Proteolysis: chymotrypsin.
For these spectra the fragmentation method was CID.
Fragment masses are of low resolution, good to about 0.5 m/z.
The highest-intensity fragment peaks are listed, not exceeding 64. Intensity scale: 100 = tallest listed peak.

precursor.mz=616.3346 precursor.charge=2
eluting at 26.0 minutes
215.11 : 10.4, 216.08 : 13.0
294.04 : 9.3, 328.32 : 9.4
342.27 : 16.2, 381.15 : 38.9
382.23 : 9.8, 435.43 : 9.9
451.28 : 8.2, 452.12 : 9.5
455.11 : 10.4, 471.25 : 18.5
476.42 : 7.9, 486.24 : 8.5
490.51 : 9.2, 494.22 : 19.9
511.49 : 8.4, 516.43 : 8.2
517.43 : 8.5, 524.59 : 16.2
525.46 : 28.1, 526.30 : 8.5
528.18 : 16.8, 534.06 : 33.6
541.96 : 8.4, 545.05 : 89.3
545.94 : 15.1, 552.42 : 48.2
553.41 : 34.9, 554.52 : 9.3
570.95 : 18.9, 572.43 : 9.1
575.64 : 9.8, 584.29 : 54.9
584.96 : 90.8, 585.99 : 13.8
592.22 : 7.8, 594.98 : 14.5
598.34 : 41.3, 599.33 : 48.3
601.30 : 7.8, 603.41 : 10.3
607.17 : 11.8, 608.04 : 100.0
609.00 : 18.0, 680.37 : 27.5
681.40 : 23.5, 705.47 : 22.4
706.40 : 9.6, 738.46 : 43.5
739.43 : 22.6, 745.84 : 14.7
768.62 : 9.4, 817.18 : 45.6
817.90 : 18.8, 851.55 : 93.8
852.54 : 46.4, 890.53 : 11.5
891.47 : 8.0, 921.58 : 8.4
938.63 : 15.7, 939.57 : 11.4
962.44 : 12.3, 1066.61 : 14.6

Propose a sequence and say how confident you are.
GRKPIWLSQM(ox), 0.99

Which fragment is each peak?
294.04: y2 | 342.27: b3 | 381.15: y3 | 382.23: y3 13C | 476.42: y4-H2O | 494.22: y4 | 534.06: b9^2 | 552.42: b5 | 680.37: y5 | 738.46: b6 | 739.43: b6 13C | 851.55: b7 | 852.54: b7 13C | 890.53: y7 | 891.47: y7 13C | 921.58: b8-NH3 | 938.63: b8 | 939.57: b8 13C | 1066.61: b9

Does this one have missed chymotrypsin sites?
missed=2; after W6 and L7.

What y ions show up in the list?
y2, y3, y4, y5 and y7.

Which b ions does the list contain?
b3, b5, b6, b7, b8 and b9.

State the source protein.
CD5 antigen-like (CD5L, O43866), residues 197 to 206.